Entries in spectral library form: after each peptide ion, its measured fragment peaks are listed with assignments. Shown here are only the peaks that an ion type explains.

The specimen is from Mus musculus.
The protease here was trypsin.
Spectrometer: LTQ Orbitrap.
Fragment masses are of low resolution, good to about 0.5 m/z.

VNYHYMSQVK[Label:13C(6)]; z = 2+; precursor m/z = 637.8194
359.09 13 b3-H2O
467.11 9 y4
588.26 12 y9²⁺
598.44 16 y5
628.68 100 prec-H2O²⁺
677.36 16 b5
761.40 48 y6
762.44 10 y6+i
808.39 8 b6
898.37 35 y7
899.39 9 y7+i
1122.58 9 b9
Estimated confidence: very high

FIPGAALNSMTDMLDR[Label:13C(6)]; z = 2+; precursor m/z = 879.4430
540.27 3 y4
749.44 100 y14²⁺
1088.33 4 y9
1089.37 1 y9+i
1272.41 2 y11
1497.36 2 y14
1498.54 1 y14+i
Estimated confidence: very high

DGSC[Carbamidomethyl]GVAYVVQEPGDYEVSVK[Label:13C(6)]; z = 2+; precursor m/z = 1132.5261
558.19 4 b6-H2O
629.15 5 b7-H2O
647.26 3 b7
730.52 6 y6
792.29 9 b8-H2O
810.21 7 b8
891.35 19 b9-H2O
892.49 3 b9-H2O+i
902.54 5 y8
909.31 22 b9
910.34 3 b9+i
999.43 100 y9
1000.44 12 y9+i
1008.43 19 b10
1009.47 3 b10+i
1075.17 4 y20²⁺
1238.56 7 y11-H2O
1239.61 21 y11-NH3
1247.51 16 b12-H2O
1256.61 19 y11
1265.50 61 b12
1266.62 5 b12+i
1355.62 50 y12
1356.62 5 y12+i
1454.69 26 y13
1455.66 3 y13+i
1617.85 16 y14
1618.77 4 y14+i
1688.74 15 y15
1697.60 3 b16
1826.77 3 b17
1925.69 10 b18
1926.82 3 b18+i
Estimated confidence: very high

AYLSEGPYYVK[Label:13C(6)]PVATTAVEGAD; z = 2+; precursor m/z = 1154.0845
490.13 12 y5
909.29 10 b17²⁺
915.39 10 y10-H2O
980.64 18 y19²⁺
1023.67 60 b19²⁺
1030.25 38 y11
1031.12 18 y11+i
1036.73 20 y20²⁺
1052.16 20 b20²⁺
1087.62 100 b21²⁺
1125.26 54 b10-H2O
1263.40 33 y13
1277.42 19 b11
1278.30 9 b11+i
1426.41 31 y14
1427.52 15 y14+i
1473.52 19 b13
1544.78 19 b14
1545.61 16 b14+i
1645.49 15 b15
1646.55 8 b15+i
1686.49 14 y16
1743.55 29 y17
1744.60 23 y17+i
1746.45 11 b16
1747.56 12 b16+i
1817.76 38 b17
1818.60 19 b17+i
1916.64 47 b18
1917.64 41 b18+i
Estimated confidence: very high